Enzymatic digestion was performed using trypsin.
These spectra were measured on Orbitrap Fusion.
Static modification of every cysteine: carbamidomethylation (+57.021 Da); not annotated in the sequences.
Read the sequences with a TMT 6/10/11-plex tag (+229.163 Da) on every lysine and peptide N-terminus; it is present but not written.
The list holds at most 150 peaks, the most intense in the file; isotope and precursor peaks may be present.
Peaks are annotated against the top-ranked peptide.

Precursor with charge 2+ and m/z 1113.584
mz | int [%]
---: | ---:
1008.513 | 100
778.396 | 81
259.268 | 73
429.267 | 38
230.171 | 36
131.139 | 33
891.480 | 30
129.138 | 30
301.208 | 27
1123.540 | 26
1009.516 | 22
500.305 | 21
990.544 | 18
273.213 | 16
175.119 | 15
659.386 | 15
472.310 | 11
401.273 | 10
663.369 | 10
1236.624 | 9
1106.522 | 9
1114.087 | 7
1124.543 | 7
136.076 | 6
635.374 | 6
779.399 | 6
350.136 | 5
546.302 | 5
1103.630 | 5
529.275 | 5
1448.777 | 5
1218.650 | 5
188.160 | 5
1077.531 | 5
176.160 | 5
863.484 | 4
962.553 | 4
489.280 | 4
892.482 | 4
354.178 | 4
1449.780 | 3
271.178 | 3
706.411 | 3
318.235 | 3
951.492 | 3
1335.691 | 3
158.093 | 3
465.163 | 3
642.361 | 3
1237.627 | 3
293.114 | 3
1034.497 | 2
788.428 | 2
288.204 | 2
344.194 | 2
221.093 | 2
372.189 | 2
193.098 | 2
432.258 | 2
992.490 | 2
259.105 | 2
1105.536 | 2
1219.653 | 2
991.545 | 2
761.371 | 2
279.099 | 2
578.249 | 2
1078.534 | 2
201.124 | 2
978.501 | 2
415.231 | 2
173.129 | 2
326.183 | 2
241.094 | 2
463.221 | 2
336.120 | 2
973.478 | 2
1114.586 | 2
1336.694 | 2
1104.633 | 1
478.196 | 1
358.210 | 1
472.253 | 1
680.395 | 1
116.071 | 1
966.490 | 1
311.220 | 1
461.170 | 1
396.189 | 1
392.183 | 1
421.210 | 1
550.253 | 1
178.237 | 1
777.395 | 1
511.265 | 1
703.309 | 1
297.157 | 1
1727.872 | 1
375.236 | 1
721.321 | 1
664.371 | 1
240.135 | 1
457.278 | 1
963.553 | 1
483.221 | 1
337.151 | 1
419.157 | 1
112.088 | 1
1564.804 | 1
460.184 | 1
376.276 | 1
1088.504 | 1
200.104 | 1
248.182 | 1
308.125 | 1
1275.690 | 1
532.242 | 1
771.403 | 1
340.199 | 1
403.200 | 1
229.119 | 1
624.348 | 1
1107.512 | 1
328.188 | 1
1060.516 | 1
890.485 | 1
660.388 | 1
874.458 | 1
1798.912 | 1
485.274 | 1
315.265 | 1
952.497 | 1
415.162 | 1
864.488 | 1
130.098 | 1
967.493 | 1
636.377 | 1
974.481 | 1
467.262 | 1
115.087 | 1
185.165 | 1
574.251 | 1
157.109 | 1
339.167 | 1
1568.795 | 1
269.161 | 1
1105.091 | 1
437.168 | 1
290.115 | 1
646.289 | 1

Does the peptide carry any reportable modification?
Yes; deamidation on N9.

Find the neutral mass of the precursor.
The value is 2225.153 Da, the product of (m/z − 1.00728) and 2.

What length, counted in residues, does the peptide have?
It has 19 residues.

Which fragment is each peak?
175.12 y(1)
288.20 y(2)
375.24 y(3)
432.26 y(4)
489.28 y(5)
546.30 y(6)
659.39 y(7)
788.43 y(8)
951.49 y(9)
1008.51 y(10)
1123.54 y(11)
1236.62 y(12)
1335.69 y(13)
1448.78 y(14)
301.21 b(1)
429.27 b(2)
500.31 b(3)
663.37 b(4)
778.40 b(5)
891.48 b(6)
990.54 b(7)
1103.63 b(8)
1218.65 b(9)
1275.69 b(10)
157.11 y(1)-H2O
158.09 y(1)-NH3
271.18 y(2)-NH3
358.21 y(3)-NH3
415.23 y(4)-NH3
472.25 y(5)-NH3
529.28 y(6)-NH3
642.36 y(7)-NH3
771.40 y(8)-NH3
1105.54 y(11)-H2O
1106.52 y(11)-NH3
761.37 b(5)-NH3
874.46 b(6)-NH3
273.21 a(1)
401.27 a(2)
472.31 a(3)
635.37 a(4)
863.48 a(6)
962.55 a(7)
173.13 internal SI-CO
193.10 internal GY-CO
200.10 internal QA
201.12 internal SI
221.09 internal GY
229.12 internal DL
259.11 internal GGGS
279.10 internal YD
293.11 internal YE
328.19 internal DLV
336.12 internal N(+0.98)GY
350.14 internal AYD
392.18 internal YDL
463.22 internal AYDL
465.16 internal N(+0.98)GYE
478.20 internal QAYD
112.09 Imm-R-NH3
136.08 Imm-Y
230.17 cleaved tag
129.14 reporter
131.14 reporter
636.38 a(4) isotope
660.39 y(7) isotope
664.37 b(4) isotope
779.40 b(5) isotope
864.49 a(6) isotope
892.48 b(6) isotope
952.50 y(9) isotope
963.55 a(7) isotope
991.55 b(7) isotope
1009.52 y(10) isotope
1104.63 b(8) isotope
1124.54 y(11) isotope
1219.65 b(9) isotope
1237.63 y(12) isotope
1336.69 y(13) isotope
1449.78 y(14) isotope

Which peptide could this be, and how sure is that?
AQAYDLVLN(+0.98)GYELGGGSIR
Confidence in the match: very high

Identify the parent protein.
Aspartate--tRNA(Asp/Asn) ligase (aspS, O32038), residues 474 to 492.

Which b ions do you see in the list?
b1, b2, b3, b4, b5, b6, b7, b8, b9 and b10.

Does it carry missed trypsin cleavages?
None.